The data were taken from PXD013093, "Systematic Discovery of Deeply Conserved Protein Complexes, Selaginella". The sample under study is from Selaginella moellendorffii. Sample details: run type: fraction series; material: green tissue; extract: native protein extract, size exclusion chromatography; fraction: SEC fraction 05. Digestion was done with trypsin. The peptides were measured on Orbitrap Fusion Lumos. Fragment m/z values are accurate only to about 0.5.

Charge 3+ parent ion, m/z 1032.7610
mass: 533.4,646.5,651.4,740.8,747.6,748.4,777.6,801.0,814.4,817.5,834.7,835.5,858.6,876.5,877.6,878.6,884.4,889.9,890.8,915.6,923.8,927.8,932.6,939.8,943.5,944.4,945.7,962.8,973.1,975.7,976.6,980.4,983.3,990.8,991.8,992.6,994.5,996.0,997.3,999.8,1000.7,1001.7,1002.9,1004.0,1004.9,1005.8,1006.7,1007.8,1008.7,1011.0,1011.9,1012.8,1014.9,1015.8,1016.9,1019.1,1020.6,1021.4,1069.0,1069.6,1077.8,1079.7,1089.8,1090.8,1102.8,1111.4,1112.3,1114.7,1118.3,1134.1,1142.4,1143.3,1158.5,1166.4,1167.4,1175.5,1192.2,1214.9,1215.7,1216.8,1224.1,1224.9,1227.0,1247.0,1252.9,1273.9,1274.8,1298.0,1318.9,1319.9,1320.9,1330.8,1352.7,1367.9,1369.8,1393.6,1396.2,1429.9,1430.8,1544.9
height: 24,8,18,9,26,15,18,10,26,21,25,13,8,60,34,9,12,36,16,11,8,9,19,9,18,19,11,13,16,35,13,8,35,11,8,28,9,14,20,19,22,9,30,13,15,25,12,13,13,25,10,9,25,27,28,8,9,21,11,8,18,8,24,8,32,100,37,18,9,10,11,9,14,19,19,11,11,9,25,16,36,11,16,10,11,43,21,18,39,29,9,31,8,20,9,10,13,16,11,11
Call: M(+15.99)GM(+15.99)ADIYEGNTDVNGEDYNVETLDENR
ID confidence: 99%
Lower-ranked matches: nothing close
Mods: oxidation on M1 and oxidation on M3; Precursor mass error: +0.1 ppm; Explained intensity: 40%; Bond coverage: 17 of 26; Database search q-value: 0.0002; Precursor neutral mass: 3095.261 Da; Order taken from the database: M1-I6, G9-N10, D24-R27
Assignments: y4 (533.4), y5 (646.5), y6 (747.6), y7 (876.5), y8 (975.7), y9 (1089.8), y10 (1252.9), y11 (1367.9), y13²⁺ (777.6), y14²⁺ (834.7), y19²⁺ (1077.8), y20²⁺ (1142.4), b6 (651.4), b7 (814.4), b8 (943.5), b10 (1114.7), b11 (1215.7), b12 (1330.8), b13 (1429.9), b15²⁺ (801.0), b18²⁺ (1004.9), b20²⁺ (1111.4), y17-H2O²⁺ (983.3), b23-H2O²⁺ (1273.9), y6 iso1 (748.4), y7 iso1 (877.6), y8 iso1 (976.6), y9 iso1 (1090.8), b11 iso1 (1216.8), b13 iso1 (1430.8)